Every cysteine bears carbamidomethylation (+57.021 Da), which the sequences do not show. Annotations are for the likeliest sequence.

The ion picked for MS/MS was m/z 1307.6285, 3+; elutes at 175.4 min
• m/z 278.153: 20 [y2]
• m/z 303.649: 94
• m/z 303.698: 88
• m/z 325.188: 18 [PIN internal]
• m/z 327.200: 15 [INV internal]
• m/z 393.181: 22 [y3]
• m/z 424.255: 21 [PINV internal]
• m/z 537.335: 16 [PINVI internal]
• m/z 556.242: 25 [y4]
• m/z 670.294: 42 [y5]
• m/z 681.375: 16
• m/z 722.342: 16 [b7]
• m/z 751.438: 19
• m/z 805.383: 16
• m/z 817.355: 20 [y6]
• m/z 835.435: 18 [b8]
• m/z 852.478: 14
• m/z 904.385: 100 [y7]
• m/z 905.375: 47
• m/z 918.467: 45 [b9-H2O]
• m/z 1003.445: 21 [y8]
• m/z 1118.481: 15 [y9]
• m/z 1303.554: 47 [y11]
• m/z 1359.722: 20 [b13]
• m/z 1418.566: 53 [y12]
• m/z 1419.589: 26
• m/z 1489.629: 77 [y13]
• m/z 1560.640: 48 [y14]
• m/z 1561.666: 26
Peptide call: VGASMYLLTPINVIVDAEEMTLAAN(deam)GQDVSFNYDMK
Chance of being right: 90%
Elemental formula: C172H270N40O58S3
Monoisotopic mass: 3919.8570 Da
Matched intensity: 66%
Cleavages seen: 15 of 35
Organism: Streptococcus mutans
Measured neutral mass: 3919.864 Da
Residues whose order the peaks leave open: V1-L7, T9-V13, I14-L22, G26-Q27, M35-K36

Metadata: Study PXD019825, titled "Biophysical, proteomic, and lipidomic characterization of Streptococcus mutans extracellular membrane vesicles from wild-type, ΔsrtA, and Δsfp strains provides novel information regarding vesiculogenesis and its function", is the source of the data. Species of origin: Streptococcus mutans serotype C. Digestion protease: trypsin. The instrument in this experiment was Q Exactive HF.